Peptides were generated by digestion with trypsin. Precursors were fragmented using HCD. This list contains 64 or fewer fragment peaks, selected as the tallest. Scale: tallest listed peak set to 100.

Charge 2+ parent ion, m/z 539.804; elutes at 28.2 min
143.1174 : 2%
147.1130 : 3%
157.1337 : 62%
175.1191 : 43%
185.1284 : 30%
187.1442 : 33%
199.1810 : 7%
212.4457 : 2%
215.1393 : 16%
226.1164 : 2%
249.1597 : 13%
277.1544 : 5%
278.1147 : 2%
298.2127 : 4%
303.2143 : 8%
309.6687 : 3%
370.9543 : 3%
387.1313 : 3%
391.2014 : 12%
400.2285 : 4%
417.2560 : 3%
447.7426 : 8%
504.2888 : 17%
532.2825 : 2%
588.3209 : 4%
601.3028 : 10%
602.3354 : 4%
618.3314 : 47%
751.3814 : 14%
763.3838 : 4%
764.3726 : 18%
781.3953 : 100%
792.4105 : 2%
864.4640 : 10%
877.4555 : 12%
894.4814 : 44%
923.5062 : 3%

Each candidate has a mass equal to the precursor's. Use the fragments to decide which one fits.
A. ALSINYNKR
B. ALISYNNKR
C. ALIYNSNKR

Pick C, ALIYNSNKR.

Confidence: 0.99
Interpreted peaks: 157.1337 [a2], 175.1191 [y1], 185.1284 [b2], 249.1597 [int(IY-28)], 277.1544 [int(IY)], 278.1147 [int(YN)], 298.2127 [b3], 303.2143 [y2], 309.6687 [y5^2], 391.2014 [y6^2], 400.2285 [y3-17], 417.2560 [y3], 447.7426 [y7^2], 504.2888 [y4], 601.3028 [y5-17], 618.3314 [y5], 763.3838 [y6-18], 764.3726 [y6-17], 781.3953 [y6], 877.4555 [y7-17], 894.4814 [y7]